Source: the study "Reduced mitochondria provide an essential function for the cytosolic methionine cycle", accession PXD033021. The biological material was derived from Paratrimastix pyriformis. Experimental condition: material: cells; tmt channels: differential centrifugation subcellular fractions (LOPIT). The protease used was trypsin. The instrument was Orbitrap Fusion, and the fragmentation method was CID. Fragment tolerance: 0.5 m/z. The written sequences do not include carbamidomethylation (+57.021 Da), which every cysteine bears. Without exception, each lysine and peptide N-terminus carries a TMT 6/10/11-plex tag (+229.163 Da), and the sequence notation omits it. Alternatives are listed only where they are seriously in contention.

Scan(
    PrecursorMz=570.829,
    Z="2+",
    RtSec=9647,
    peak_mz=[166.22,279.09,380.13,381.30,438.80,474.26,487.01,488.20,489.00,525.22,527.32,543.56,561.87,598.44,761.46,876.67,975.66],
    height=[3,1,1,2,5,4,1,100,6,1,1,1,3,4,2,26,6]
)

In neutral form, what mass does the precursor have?
Taking the proton mass 1.00728 off the m/z and then multiplying by 2 gives 1139.643 Da.

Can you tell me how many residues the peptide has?
Residue count: 8.

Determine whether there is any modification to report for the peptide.
No, nothing to report.

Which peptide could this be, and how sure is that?
LLAAYDVF (99%)

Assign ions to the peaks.
166.22 (y1) | 561.87 (p-H2O^2) | 598.44 (b4) | 761.46 (b5) | 876.67 (b6) | 975.66 (b7)

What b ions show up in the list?
b4, b5, b6 and b7.

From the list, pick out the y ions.
y1.